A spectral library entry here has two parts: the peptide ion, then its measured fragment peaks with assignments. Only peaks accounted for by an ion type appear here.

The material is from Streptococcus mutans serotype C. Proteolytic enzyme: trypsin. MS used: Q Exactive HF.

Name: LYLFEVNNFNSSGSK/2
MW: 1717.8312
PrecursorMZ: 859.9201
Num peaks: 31
120.0804 26 imm F
129.1020 14 y1-H2O
130.0856 3 y1-NH3
136.0753 58 imm Y
147.1120 11 y1
229.0925 3 int NN
233.1637 19 int LF-CO
234.1425 2 y2
249.1588 89 a2
261.1583 19 int LF
277.1527 100 b2
291.1646 10 y3
378.1963 11 y4
390.2385 12 b3
465.2286 17 y5
553.2614 4 int YLFE
579.2704 22 y6
666.3433 2 b5
726.3420 14 y7
823.3555 3 y8-NH3
840.3709 14 y8
937.3969 11 y9-NH3
954.4203 44 y9
1036.4574 4 y10-NH3
1053.4922 30 y10
1164.5333 3 y11-H2O
1165.5099 10 y11-NH3
1182.5278 32 y11
1312.5765 4 y12-NH3
1329.6010 31 y12
1442.6829 13 y13
Probability correct: 99%

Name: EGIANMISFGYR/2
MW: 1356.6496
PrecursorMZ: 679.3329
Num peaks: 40
102.0552 5 a1
104.0532 6 imm M
120.0808 19 imm F
136.0756 13 imm Y
143.1182 6 int GI-CO
158.0924 8 y1-NH3
159.0768 5 a2
169.0613 17 b2-H2O
171.1131 3 int GI
175.1190 26 y1
185.1282 3 int IA
186.0878 13 int AN
187.0711 39 b2
205.0974 3 int FG
218.0961 3 int NM-CO
246.0915 6 int NM
272.1615 7 a3
282.1446 23 b3-H2O
292.1288 5 int SFG
299.1709 3 int IAN
300.1556 20 b3
317.1284 8 int ANM
338.1797 5 y2
353.1844 12 b4-H2O
378.1788 7 y3-NH3
395.2035 18 y3
467.2245 10 b5-H2O
468.2112 15 b5-NH3
525.2471 7 y4-NH3
542.2732 20 y4
598.2629 17 b6-H2O
612.2776 6 y5-NH3
629.3031 100 y5
724.3821 3 y6-H2O
742.3871 86 y6
873.4272 60 y7
970.4444 10 y8-NH3
987.4704 75 y8
1041.4808 8 y9-NH3
1058.5066 79 y9
Probability correct: 99%

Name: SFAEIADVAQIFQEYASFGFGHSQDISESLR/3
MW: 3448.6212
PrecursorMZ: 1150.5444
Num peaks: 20
306.1454 94 b3
314.1697 18 int AEI
357.1760 24 int QDI
375.2370 20 y3
435.1862 98 b4
530.2510 19 b5-H2O
548.2698 23 b5
591.3082 51 y5
704.3860 31 y6
819.4146 27 y7
1034.4996 63 y9
1171.5509 20 y10
1210.5648 23 y11-H2O
1228.5841 65 y11
1432.6854 100 y13
1579.7394 48 y14
1666.7533 82 y15
1737.8156 25 y16
1738.8096 49 y16 13C
1900.8568 31 y17
Probability correct: 99%